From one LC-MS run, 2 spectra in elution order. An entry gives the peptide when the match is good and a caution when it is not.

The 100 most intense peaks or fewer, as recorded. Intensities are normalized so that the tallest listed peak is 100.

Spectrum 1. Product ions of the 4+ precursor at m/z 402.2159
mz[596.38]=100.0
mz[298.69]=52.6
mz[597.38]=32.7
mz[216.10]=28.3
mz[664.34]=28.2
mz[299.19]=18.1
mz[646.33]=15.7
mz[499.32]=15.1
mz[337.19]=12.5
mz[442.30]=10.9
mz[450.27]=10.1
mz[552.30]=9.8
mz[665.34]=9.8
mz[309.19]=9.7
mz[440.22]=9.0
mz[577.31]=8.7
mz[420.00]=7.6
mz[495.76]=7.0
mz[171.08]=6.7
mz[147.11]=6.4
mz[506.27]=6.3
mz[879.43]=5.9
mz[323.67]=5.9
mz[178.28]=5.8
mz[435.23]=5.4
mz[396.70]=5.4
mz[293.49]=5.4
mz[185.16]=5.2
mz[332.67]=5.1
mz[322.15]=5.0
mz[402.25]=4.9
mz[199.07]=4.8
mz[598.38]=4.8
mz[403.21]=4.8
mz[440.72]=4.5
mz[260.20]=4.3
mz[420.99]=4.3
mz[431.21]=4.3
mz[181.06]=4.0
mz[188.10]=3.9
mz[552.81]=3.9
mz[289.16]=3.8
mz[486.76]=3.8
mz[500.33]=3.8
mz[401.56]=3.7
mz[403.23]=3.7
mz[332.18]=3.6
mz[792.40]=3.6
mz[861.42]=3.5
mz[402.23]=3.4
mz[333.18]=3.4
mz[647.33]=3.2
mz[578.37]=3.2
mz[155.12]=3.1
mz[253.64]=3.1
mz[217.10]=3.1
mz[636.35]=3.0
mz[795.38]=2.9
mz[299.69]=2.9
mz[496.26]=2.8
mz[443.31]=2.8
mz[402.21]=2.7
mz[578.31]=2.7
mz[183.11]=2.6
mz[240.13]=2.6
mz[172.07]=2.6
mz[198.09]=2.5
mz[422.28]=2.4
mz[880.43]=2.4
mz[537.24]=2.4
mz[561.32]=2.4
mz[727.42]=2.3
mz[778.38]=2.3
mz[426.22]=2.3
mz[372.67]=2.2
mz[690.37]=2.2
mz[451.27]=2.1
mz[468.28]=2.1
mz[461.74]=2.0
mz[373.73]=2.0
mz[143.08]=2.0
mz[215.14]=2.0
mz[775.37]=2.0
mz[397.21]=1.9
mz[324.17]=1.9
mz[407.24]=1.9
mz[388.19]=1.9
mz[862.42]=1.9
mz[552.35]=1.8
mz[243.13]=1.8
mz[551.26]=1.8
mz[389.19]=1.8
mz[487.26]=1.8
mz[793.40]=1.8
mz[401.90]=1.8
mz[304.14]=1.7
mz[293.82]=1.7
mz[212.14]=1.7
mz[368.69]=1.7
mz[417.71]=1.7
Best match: unknown

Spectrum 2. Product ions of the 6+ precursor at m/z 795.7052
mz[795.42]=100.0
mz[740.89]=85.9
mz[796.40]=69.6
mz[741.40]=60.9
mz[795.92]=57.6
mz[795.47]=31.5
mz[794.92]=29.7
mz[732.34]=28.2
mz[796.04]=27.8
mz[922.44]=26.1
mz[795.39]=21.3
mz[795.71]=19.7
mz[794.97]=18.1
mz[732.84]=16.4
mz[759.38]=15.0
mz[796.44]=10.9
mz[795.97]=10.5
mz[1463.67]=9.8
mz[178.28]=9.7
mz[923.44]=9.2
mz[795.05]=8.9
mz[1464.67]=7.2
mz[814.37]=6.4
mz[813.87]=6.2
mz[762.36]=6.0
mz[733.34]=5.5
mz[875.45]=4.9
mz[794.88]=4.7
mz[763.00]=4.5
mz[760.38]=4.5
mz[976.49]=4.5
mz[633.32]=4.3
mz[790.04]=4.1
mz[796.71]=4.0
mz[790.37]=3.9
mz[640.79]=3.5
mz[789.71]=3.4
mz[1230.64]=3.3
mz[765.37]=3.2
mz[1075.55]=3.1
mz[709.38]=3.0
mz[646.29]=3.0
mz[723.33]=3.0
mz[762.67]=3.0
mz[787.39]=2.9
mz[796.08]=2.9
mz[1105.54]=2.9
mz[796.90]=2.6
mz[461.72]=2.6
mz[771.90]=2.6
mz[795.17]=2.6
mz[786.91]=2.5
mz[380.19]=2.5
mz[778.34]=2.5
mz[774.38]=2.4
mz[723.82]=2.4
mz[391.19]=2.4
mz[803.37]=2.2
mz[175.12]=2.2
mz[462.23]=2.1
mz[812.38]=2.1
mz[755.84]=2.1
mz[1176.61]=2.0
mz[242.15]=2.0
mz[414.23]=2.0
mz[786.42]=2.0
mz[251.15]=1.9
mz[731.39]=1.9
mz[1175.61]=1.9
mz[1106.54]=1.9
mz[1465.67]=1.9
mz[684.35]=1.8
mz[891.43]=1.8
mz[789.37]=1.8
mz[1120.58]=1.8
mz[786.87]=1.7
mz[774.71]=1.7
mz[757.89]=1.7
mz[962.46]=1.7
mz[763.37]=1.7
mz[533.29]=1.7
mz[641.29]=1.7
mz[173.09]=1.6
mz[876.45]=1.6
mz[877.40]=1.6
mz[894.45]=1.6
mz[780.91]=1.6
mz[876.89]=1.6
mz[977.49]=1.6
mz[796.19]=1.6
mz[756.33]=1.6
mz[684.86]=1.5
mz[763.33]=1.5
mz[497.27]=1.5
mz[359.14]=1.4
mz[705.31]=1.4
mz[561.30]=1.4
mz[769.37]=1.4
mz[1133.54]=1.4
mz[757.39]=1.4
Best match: unknown

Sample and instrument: Sample source (organism): Bacillus subtilis subsp. subtilis str. 168. Sample conditions: strain: 168; material: cells, soluble proteome; treatment: in-cell crosslinking with DSSO; extract: crosslinked peptides enriched by cation exchange and size exclusion chromatography. Digestion of the proteins employed trypsin. Acquisition was done on Orbitrap Fusion Lumos.